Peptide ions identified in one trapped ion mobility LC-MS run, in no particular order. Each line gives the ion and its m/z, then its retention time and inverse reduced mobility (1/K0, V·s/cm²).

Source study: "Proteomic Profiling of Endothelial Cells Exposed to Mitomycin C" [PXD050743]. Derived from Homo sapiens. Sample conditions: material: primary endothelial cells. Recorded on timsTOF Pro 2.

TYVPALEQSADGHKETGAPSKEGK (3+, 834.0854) RT 14.3 min; 1/K0 = 1.036
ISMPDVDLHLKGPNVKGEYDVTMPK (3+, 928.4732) RT 42.7 min; 1/K0 = 1.060
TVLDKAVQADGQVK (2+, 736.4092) RT 17.4 min; 1/K0 = 1.085
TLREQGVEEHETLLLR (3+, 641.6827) RT 23.9 min; 1/K0 = 0.946
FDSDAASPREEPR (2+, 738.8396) RT 9.4 min; 1/K0 = 1.000
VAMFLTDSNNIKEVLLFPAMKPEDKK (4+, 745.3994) RT 55.7 min; 1/K0 = 0.979
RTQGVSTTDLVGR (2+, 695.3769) RT 14.7 min; 1/K0 = 0.991
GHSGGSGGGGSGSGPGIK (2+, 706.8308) RT 6.0 min; 1/K0 = 0.946
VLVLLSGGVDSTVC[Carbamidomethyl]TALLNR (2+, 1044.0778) RT 57.5 min; 1/K0 = 1.353
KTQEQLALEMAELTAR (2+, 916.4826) RT 41.1 min; 1/K0 = 1.146
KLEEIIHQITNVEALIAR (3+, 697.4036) RT 58.9 min; 1/K0 = 0.894
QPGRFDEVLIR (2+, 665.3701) RT 27.7 min; 1/K0 = 0.993
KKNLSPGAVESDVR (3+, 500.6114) RT 11.0 min; 1/K0 = 0.757
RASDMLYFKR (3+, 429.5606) RT 17.8 min; 1/K0 = 0.756
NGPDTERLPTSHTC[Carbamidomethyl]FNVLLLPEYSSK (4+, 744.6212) RT 48.3 min; 1/K0 = 0.970
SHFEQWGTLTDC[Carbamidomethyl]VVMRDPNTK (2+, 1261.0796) RT 37.1 min; 1/K0 = 1.281
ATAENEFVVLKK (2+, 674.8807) RT 22.8 min; 1/K0 = 1.000
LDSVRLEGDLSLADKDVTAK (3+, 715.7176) RT 34.2 min; 1/K0 = 0.998
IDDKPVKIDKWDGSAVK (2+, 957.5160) RT 19.2 min; 1/K0 = 1.154
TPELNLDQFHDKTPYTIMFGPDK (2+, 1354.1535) RT 51.3 min; 1/K0 = 1.398
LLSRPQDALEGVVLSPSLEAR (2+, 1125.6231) RT 48.9 min; 1/K0 = 1.304
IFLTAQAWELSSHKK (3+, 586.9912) RT 34.8 min; 1/K0 = 0.881
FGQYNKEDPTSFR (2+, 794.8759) RT 17.8 min; 1/K0 = 1.036
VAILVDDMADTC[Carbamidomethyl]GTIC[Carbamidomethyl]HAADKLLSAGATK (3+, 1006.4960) RT 56.4 min; 1/K0 = 1.195
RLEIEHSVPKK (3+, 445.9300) RT 9.3 min; 1/K0 = 0.780
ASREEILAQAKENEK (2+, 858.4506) RT 10.8 min; 1/K0 = 1.063
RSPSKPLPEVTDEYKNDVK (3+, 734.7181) RT 16.1 min; 1/K0 = 1.000
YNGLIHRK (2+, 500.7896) RT 7.2 min; 1/K0 = 0.860
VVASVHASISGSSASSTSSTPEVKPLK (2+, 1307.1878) RT 21.3 min; 1/K0 = 1.499
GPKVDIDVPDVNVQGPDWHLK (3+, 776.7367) RT 44.7 min; 1/K0 = 0.946
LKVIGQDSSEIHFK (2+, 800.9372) RT 23.9 min; 1/K0 = 1.101
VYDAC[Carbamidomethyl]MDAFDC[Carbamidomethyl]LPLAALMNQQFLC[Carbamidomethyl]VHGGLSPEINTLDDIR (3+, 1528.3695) RT 63.2 min; 1/K0 = 1.305
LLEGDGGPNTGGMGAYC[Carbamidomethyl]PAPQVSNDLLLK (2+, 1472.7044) RT 50.2 min; 1/K0 = 1.402
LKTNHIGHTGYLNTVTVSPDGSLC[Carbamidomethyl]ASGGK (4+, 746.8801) RT 25.2 min; 1/K0 = 0.908
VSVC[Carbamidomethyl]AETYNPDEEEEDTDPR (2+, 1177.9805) RT 20.5 min; 1/K0 = 1.222
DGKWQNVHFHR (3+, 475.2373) RT 12.1 min; 1/K0 = 0.768
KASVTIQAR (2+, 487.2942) RT 8.2 min; 1/K0 = 0.852
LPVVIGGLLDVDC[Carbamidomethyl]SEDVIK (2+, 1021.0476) RT 60.0 min; 1/K0 = 1.230
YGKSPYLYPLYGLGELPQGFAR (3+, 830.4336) RT 57.4 min; 1/K0 = 0.967
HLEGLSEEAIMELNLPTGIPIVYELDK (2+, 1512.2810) RT 61.9 min; 1/K0 = 1.475
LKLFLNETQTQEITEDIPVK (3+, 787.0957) RT 50.9 min; 1/K0 = 0.964
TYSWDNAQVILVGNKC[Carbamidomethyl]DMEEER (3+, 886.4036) RT 41.5 min; 1/K0 = 1.054
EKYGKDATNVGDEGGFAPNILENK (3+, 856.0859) RT 30.4 min; 1/K0 = 0.961
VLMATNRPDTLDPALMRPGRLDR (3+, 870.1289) RT 33.9 min; 1/K0 = 1.002
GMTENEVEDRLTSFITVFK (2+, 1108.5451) RT 60.0 min; 1/K0 = 1.310
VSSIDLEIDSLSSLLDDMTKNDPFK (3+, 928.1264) RT 64.0 min; 1/K0 = 1.080
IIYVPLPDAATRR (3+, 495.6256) RT 37.6 min; 1/K0 = 0.840
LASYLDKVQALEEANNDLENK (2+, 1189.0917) RT 41.5 min; 1/K0 = 1.304
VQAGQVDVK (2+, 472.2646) RT 9.9 min; 1/K0 = 0.822
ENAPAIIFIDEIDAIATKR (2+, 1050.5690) RT 62.3 min; 1/K0 = 1.303
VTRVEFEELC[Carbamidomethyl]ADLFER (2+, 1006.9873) RT 51.6 min; 1/K0 = 1.180
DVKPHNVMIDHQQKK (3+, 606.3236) RT 7.8 min; 1/K0 = 0.909
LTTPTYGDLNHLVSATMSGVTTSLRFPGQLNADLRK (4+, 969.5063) RT 60.8 min; 1/K0 = 1.149